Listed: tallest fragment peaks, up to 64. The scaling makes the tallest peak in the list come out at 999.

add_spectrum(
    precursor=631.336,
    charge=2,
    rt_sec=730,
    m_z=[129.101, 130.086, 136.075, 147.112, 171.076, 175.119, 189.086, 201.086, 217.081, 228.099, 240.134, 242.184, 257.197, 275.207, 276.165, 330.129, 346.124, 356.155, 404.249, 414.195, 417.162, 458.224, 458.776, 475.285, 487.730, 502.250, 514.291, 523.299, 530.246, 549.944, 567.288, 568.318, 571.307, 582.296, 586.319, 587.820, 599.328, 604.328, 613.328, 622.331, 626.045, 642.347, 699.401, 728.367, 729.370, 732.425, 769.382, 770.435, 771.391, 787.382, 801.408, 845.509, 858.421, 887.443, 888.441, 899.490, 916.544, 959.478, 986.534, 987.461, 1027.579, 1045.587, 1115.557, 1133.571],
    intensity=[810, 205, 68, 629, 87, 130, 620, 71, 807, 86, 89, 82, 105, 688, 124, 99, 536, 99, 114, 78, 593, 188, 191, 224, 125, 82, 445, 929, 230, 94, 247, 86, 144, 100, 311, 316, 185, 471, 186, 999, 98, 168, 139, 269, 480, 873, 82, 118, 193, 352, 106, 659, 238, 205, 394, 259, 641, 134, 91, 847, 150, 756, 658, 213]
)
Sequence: SEEALKEAEKK - high
Calculated mass: 1260.6561 Da | Intensity explained: 75% | Bond coverage: 10 of 10 | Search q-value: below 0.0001 | Source protein: Rhoptry protein ROP14 (ROP14, A0A125YXB1) | Residues: 936-946 | Protein's organism: Toxoplasma gondii
Annotation: 129.101 y1-H2O; 130.086 y1-NH3; 147.112 y1; 189.086 a2; 201.086 internal-EA; 217.081 b2; 242.184 internal-LK; 257.197 y2-H2O; 275.207 y2; 330.129 internal-EEA; 346.124 b3; 404.249 y3; 417.162 b4; 458.224 internal-KEAE; 458.776 y8^2; 475.285 y4; 502.250 a5; 514.291 y9-H2O^2; 523.299 y9^2; 530.246 b5; 586.319 y5-H2O; 587.820 y10^2; 604.328 y5; 622.331 parent-H2O^2; 732.425 y6; 787.382 b7; 845.509 y7; 858.421 b8; 916.544 y8; 987.461 b9; 1027.579 y9-H2O; 1045.587 y9; 1115.557 b10

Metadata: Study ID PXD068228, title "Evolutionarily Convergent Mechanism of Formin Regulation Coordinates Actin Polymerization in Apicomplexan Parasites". The sample derives from Toxoplasma gondii ME49. Recorded for this sample: strain: ME49; extract: in-gel tryptic digest. Peptides were produced with trypsin as the protease. The data come from Orbitrap Eclipse.